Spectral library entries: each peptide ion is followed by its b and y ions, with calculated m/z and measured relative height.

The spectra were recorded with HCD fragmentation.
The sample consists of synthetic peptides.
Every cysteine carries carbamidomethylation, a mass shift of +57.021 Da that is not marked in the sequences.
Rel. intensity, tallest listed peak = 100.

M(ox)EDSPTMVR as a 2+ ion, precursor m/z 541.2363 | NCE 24
175.119	20	y_1
274.187	19	y_2
277.085	52	b_2
302.168	10	y_5 2+
345.684	3	y_6 2+
392.112	30	b_3
403.197	1	y_7 2+
405.228	10	y_3
467.719	1	y_8 2+
479.144	33	b_4
506.276	11	y_4
576.197	1	b_5
603.328	85	y_5
677.245	2	b_6
690.360	57	y_6
805.387	100	y_7
808.285	3	b_7
907.354	4	b_8
934.430	18	y_8

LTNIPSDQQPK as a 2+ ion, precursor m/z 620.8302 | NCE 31
147.113	1	y_1
215.139	5	b_2
244.166	4	y_2
329.182	28	b_3
372.224	1	y_3
400.201	9	y_7 2+
442.266	5	b_4
456.743	1	y_8 2+
500.283	5	y_4
615.310	3	y_5
702.342	4	y_6
799.394	100	y_7
912.479	5	y_8
1026.521	7	y_9
1127.569	1	y_10

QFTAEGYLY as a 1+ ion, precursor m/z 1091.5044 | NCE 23
276.134	7	b_2
295.165	4	y_2
377.182	7	b_3
448.219	10	b_4
458.229	3	y_3
515.250	4	y_4
577.262	39	b_5
634.283	21	b_6
644.293	14	y_5
715.330	15	y_6
797.346	86	b_7
816.377	18	y_7
910.430	100	b_8
963.446	1	y_8

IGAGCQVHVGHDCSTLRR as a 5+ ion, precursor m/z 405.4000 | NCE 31
171.113	16	b_2
175.119	34	y_1
396.711	67	y_6 2+
446.555	34	y_11 3+
454.224	5	y_7 2+
522.264	10	y_13 3+
522.754	8	y_8 2+
551.265	88	y_9 2+
575.607	26	y_14 3+
594.614	46	y_15 3+
600.799	68	y_10 2+
669.328	100	y_11 2+
718.862	39	y_12 2+
782.892	29	y_13 2+

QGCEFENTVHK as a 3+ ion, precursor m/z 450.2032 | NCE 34
147.113	69	y_1
186.087	28	b_2
284.172	100	y_2
346.118	6	b_3
364.190	8	y_6 2+
383.240	20	y_3
437.725	5	y_7 2+
475.161	5	b_4
484.288	31	y_4
582.261	16	y_9 2+
598.331	43	y_5
727.373	40	y_6
874.442	7	y_7

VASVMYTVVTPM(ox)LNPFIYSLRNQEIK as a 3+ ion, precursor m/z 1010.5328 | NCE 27
147.113	9	y_1
171.113	10	b_2
258.145	18	b_3
357.213	11	b_4
488.254	12	b_5
494.283	4	y_8 2+
752.365	7	b_7
754.417	10	y_12 2+
851.433	9	b_8
950.502	7	b_9
990.025	100	y_16 2+
1040.548	76	y_17 2+
1090.083	77	y_18 2+
1139.617	30	y_19 2+
1150.621	9	y_9
1190.141	50	y_20 2+
1271.672	44	y_21 2+
1337.193	18	y_22 2+
1507.827	14	y_12

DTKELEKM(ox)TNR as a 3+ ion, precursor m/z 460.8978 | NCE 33
175.119	38	y_1
217.082	21	b_2
289.162	30	y_2
333.174	31	y_5 2+
390.210	100	y_3
397.695	11	y_6 2+
454.237	26	y_7 2+
474.219	34	b_4
518.758	68	y_8 2+
537.245	81	y_4
582.806	81	y_9 2+
587.304	26	b_5
633.330	8	y_10 2+
665.340	31	y_5
716.346	14	b_6
794.383	17	y_6
844.441	8	b_7
907.467	14	y_7
1036.509	8	y_8

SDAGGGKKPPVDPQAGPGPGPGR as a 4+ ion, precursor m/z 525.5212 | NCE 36
165.100	3	y_3 2+
175.119	8	y_1
203.066	21	b_2
232.140	2	y_2
242.137	48	y_5 2+
270.648	2	y_6 2+
274.103	6	b_3
319.174	25	y_7 2+
329.193	28	y_3
331.125	2	b_4
347.685	2	y_8 2+
351.182	1	b_8 2+
370.524	1	b_12 3+
386.215	47	y_4
388.146	2	b_5
402.875	1	b_13 3+
445.168	2	b_6
445.561	3	b_14 3+
448.235	1	b_10 2+
483.267	100	y_5
497.769	7	b_11 2+
540.289	78	y_6
555.283	22	b_12 2+
573.263	3	b_7
603.809	4	b_13 2+
637.342	35	y_7
642.322	1	b_22 3+
651.333	1	y_14 2+
667.839	32	b_14 2+
694.363	10	y_8
701.358	6	b_8
703.357	5	b_15 2+
731.868	21	b_16 2+
765.400	5	y_9
798.410	1	b_9
808.905	2	b_18 2+
893.459	1	y_10
990.512	1	y_11
994.532	3	b_11
1109.559	8	b_12

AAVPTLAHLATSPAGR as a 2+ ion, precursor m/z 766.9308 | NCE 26
143.081	2	b_2
175.119	1	y_1
242.150	3	b_3
339.203	1	b_4
400.230	3	y_4
455.249	2	y_9 2+
487.262	3	y_5
490.767	1	y_10 2+
547.309	2	y_11 2+
553.334	3	b_6
588.310	4	y_6
597.833	1	y_12 2+
624.372	4	b_7
646.359	100	y_13 2+
659.347	10	y_7
695.894	11	y_14 2+
761.430	3	b_8
772.431	9	y_8
874.515	4	b_9
909.490	15	y_9
945.552	3	b_10
980.527	12	y_10
1046.599	1	b_11
1093.611	2	y_11
1133.631	1	b_12
1194.659	3	y_12
1291.712	17	y_13

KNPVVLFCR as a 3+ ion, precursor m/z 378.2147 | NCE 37
175.119	57	y_1
241.613	2	y_3 2+
243.145	29	b_2
335.150	41	y_2
340.198	14	b_3
439.266	29	b_4
482.218	100	y_3
538.335	12	b_5
595.302	59	y_4
694.370	13	y_5

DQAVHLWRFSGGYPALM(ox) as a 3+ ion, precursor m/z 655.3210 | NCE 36
166.053	100	y_1
244.093	21	b_2
279.137	43	y_2
315.130	26	b_3
414.198	5	b_4
447.227	6	y_4
503.764	2	b_8 2+
551.257	7	b_5
577.299	3	b_9 2+
620.815	3	b_10 2+
649.325	4	b_11 2+
664.341	8	b_6
677.836	25	b_12 2+
759.368	39	b_13 2+
807.894	13	b_14 2+
843.413	24	b_15 2+
850.421	2	b_7
1517.728	2	b_13